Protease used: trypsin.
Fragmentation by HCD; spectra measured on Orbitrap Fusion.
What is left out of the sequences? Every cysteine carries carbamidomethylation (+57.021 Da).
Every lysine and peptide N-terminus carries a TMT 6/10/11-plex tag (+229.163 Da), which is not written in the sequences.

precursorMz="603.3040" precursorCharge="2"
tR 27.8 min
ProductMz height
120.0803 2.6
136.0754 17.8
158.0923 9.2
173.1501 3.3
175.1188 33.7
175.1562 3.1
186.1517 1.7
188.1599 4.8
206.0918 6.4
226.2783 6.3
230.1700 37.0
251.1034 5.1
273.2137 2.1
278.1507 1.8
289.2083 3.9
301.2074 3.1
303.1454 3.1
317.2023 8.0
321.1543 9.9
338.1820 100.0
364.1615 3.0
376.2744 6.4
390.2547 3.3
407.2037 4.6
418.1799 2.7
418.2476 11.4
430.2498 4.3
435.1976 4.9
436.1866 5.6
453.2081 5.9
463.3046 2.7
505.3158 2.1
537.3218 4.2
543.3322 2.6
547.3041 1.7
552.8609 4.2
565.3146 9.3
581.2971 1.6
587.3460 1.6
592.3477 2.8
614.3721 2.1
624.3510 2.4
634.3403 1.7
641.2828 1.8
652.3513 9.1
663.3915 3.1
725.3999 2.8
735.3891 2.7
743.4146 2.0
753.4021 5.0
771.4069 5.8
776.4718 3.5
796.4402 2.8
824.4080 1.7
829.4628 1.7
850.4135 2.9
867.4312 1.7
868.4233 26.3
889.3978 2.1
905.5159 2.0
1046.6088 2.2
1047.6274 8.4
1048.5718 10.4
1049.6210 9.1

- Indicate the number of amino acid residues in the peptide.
  The peptide is 8 residues long.

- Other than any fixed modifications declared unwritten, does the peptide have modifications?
  Affirmative: deamidation on N6.

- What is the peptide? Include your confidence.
  STFSTN(+0.98)YR (prob. 99%)

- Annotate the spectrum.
  Imm-F	120.08
Imm-Y	136.08
y1-NH3	158.09
y1	175.12
cleaved tag	230.17
a1	289.21
b1	317.20
y5++	321.15
y2	338.18
a2	390.25
b2	418.25
y3-H2O	435.20
y3-NH3	436.19
y3	453.21
a3	537.32
b3-H2O	547.30
b3	565.31
a4	624.35
b4-H2O	634.34
y5	641.28
b4	652.35
a5	725.40
b5-H2O	735.39
b5	753.40
b6-H2O	850.41
b6	868.42
y7	889.40